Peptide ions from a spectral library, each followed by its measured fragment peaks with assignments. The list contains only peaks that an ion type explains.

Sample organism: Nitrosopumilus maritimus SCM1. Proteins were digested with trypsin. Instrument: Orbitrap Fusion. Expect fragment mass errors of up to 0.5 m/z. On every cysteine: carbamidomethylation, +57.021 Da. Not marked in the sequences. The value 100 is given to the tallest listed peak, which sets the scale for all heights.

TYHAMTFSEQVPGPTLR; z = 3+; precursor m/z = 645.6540
<pre>
175.21 / 4.82 y_1
243.73 / 2.73 y_4 2+
247.16 / 8.54 b_2-H2O
320.72 / 23.80 y_6 2+
402.23 / 3.48 b_3
473.23 / 4.57 b_4
474.31 / 1.63 b_4 M+1
486.35 / 4.99 y_4
534.73 / 3.56 b_9 2+
543.33 / 11.54 y_5
604.34 / 4.72 b_5
623.42 / 2.30 y_6-NH3
640.46 / 100.00 y_6
641.45 / 31.79 y_6 M+1
687.30 / 2.67 b_6-H2O
705.40 / 4.31 b_6
739.50 / 6.05 y_7
740.47 / 2.71 y_7 M+1
834.41 / 6.77 b_7-H2O
835.42 / 3.76 b_7-H2O M+1
852.41 / 7.14 b_7
853.46 / 2.79 b_7 M+1
867.53 / 2.18 y_8
921.47 / 4.79 b_8-H2O
922.43 / 2.43 b_8-H2O M+1
939.43 / 5.38 b_8
940.43 / 3.17 b_8 M+1
1050.52 / 4.65 b_9-H2O
1051.52 / 2.28 b_9-H2O M+1
1068.47 / 4.79 b_9
1069.47 / 2.34 b_9 M+1
1196.59 / 11.17 b_10
1197.56 / 8.86 b_10 M+1
1295.61 / 3.78 b_11
1296.67 / 1.65 b_11 M+1
</pre>
Estimated probability: 0.99

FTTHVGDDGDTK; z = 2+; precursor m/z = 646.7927
<pre>
129.10 / 35.11 y_1-H2O
147.12 / 27.73 y_1
221.09 / 11.25 a_2
230.16 / 14.75 y_2-H2O
231.18 / 17.31 y_2-NH3 or b_2-H2O
248.15 / 100.00 y_2
249.09 / 16.70 b_2
332.16 / 13.37 b_3-H2O
420.23 / 21.26 y_4
459.25 / 18.11 a_4
469.22 / 15.55 b_4-H2O
472.23 / 40.39 y_9 2+
487.22 / 28.49 b_4
488.21 / 8.53 b_4 M+1
522.77 / 30.11 y_10 2+
535.22 / 24.37 y_5
536.29 / 10.60 y_5 M+1
558.33 / 24.01 a_5
564.27 / 7.83 y_11-H2O 2+
573.28 / 21.51 y_11 2+
586.29 / 19.36 b_5
633.32 / 7.59 y_6-NH3
637.83 / 22.88 prec-H2O 2+
707.30 / 71.74 y_7
708.32 / 24.43 y_7 M+1
758.37 / 10.06 b_7
806.41 / 62.40 y_8
807.35 / 19.79 y_8 M+1
873.41 / 10.14 b_8
943.46 / 28.83 y_9
944.42 / 9.45 y_9 M+1
1044.44 / 14.14 y_10
1045.46 / 56.48 b_10
1046.42 / 19.11 b_10 M+1
1146.55 / 8.84 b_11
</pre>
Estimated probability: 0.99

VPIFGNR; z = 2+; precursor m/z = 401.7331
<pre>
120.17 / 3.39 immonium F
169.19 / 10.56 a_2
175.19 / 7.85 y_1
197.19 / 11.56 b_2
272.26 / 2.19 y_2-NH3
329.23 / 2.64 y_3-NH3
346.29 / 13.17 y_3
352.25 / 29.71 y_6 2+
476.32 / 6.49 y_4-NH3
477.30 / 1.77 y_4-NH3 M+1
493.36 / 100.00 y_4
494.31 / 24.34 y_4 M+1
589.44 / 3.17 y_5-NH3
606.43 / 50.49 y_5
607.40 / 14.21 y_5 M+1
703.42 / 23.23 y_6
704.41 / 9.99 y_6 M+1
</pre>
Estimated probability: 0.99

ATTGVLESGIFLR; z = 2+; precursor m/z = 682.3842
<pre>
120.11 / 6.23 immonium F
145.08 / 6.97 a_2
155.06 / 7.77 b_2-H2O
173.15 / 10.68 b_2
175.10 / 9.69 y_1
270.20 / 5.38 y_2-H2O
313.13 / 13.94 b_4-H2O
331.17 / 13.38 b_4
412.22 / 13.46 b_5-H2O
430.28 / 8.58 b_5
435.33 / 9.16 y_3
548.41 / 5.62 y_4
605.45 / 20.04 y_5
654.37 / 16.35 b_7-H2O
692.50 / 49.93 y_6
693.45 / 16.26 y_6 M+1
731.45 / 6.38 a_8
804.47 / 4.96 y_7-NH3
821.50 / 54.98 y_7
822.48 / 26.76 y_7 M+1
917.50 / 4.15 y_8-NH3
934.63 / 100.00 y_8
935.63 / 54.30 y_8 M+1
1033.67 / 17.66 y_9
1034.72 / 5.73 y_9 M+1
1090.71 / 27.34 y_10
1091.74 / 12.45 y_10 M+1
1191.71 / 14.99 y_11
1192.67 / 10.87 y_11 M+1
</pre>
Estimated probability: 0.99